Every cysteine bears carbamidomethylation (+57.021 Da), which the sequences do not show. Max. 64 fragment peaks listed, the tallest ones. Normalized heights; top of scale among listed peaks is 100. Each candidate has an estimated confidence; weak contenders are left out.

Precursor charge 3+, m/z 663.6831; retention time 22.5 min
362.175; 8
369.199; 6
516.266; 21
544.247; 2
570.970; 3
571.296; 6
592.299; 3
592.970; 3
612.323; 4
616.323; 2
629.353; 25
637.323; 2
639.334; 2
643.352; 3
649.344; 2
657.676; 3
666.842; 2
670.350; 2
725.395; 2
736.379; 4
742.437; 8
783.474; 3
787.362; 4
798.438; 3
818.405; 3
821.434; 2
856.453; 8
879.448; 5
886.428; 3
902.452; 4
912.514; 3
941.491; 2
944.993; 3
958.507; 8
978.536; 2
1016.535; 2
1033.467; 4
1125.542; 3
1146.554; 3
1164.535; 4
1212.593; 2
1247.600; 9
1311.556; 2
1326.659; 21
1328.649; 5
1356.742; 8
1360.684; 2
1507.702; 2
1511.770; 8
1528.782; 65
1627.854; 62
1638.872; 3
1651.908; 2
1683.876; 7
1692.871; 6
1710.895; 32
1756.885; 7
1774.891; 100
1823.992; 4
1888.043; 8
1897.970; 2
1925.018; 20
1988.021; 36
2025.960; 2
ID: TLM(ox)VGDRLETDILFGHR
Estimated confidence: very high
Calculated monoisotopic mass: 1988.0149 Da | Precursor mass error: +6.3 ppm | Matched intensity: 66% | Order not fixed by the main ion series: T1-L2, R7-E9, T10-D11, G15-R17
Peak labels: [(1774.891, "y15"), (1528.782, "y13"), (1627.854, "y14"), (1710.895, "y15-CH4SO"), (629.353, "y5"), (516.266, "y4"), (1247.600, "b11"), (1356.742, "y11"), (958.507, "y8"), (1511.770, "y13-NH3"), (362.175, "b3"), (742.437, "y6"), (1756.885, "y15-H2O"), (369.199, "y3"), (879.448, "y15-NH3^2"), (736.379, "y12^2"), (612.323, "y5-NH3"), (657.676, "parent-H2O^3"), (592.299, "y10-NH3^2"), (670.350, "y11-NH3^2"), (1360.684, "b12"), (725.395, "b7-CH4SO"), (941.491, "y8-NH3")]

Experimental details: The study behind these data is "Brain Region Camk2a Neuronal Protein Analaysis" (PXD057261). This one is from Mus musculus. Sample conditions: extract: BONCAT-labelled protein enrichment (DBCO beads). The peptides come from proteins digested with trypsin. The mass spectrometer was timsTOF Pro.